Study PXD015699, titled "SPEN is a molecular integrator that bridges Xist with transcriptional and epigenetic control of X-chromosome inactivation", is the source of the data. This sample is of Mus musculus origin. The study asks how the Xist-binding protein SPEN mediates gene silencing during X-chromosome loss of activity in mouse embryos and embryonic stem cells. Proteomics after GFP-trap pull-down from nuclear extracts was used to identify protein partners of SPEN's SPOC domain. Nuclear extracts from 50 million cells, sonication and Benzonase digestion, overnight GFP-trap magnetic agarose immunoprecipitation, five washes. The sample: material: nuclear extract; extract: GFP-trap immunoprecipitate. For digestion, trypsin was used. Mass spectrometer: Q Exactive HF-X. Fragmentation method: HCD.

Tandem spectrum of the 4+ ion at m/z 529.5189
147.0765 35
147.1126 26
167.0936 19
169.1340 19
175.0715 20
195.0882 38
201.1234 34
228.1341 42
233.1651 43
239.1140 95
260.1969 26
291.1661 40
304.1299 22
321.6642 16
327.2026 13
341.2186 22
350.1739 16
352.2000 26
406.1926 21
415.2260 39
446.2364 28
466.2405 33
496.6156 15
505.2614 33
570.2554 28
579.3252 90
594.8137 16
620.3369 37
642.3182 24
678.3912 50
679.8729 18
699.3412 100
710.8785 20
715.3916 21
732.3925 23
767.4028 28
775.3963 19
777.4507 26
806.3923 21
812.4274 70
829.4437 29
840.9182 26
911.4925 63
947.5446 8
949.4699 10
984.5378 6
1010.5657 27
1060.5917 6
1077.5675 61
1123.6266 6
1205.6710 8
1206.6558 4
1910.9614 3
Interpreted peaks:
- 147.08: a(2)
- 147.11: y(1)
- 175.07: b(2)
- 304.13: b(3)-H2O
- 594.81: y(10)-NH3(2+)
- 620.34: y(5)
- 710.88: y(12)(2+)
- 767.40: y(6)
- 775.40: y(13)(2+)
- 840.92: y(14)(2+)
- 1077.57: y(9)
- 1205.67: y(10)
Hits:
#1 SSFIMESQKPNVFSETRK (99%)
Modified residues: none
Chemical formula: C92H147N25O30S
Calculated monoisotopic mass: 2114.0466 Da
Mass error: -0.1 ppm
Share of listed intensity explained: 20%
Bonds covered: 9 of 17
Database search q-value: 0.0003
Source protein: Chromosome alignment-maintaining phosphoprotein 1 (Champ1, Q8K327)
Protein positions: 471-488
Measured neutral mass: 2114.046 Da
Stretches of unproven order: F3-I4, S7-Q8, P10-V12, S14-R17